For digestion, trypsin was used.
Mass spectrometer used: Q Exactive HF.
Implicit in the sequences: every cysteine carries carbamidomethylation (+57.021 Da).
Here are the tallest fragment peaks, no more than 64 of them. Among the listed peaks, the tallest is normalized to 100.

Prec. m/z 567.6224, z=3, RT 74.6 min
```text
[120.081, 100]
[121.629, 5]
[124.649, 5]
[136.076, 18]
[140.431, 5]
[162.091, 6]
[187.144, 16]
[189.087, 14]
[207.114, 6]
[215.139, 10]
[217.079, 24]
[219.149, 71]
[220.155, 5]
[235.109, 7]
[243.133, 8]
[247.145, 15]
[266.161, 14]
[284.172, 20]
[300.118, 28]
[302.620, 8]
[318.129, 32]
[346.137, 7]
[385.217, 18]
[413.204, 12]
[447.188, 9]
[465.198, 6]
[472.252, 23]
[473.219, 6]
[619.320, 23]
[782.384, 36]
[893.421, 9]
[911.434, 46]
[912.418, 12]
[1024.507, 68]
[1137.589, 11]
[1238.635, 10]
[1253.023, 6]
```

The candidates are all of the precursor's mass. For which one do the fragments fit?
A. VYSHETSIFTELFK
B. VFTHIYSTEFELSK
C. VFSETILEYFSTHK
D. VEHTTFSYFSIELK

Best fit: C

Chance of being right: 0.99
Fragment ions: 284.172 (y2), 385.217 (y3), 472.252 (y4), 619.320 (y5), 782.384 (y6), 911.434 (y7), 1024.507 (y8), 1137.589 (y9), 1238.635 (y10), 247.145 (b2), 266.161 (y2-H2O), 893.421 (y7-H2O), 219.149 (a2), 187.144 (internal-TI-CO), 189.087 (internal-ST), 207.114 (internal-FS-CO), 215.139 (internal-TI), 235.109 (internal-FS), 243.133 (internal-LE), 300.118 (internal-SET-H2O), 318.129 (internal-SET), 465.198 (internal-FSET), 120.081 (immonium F), 136.076 (immonium Y)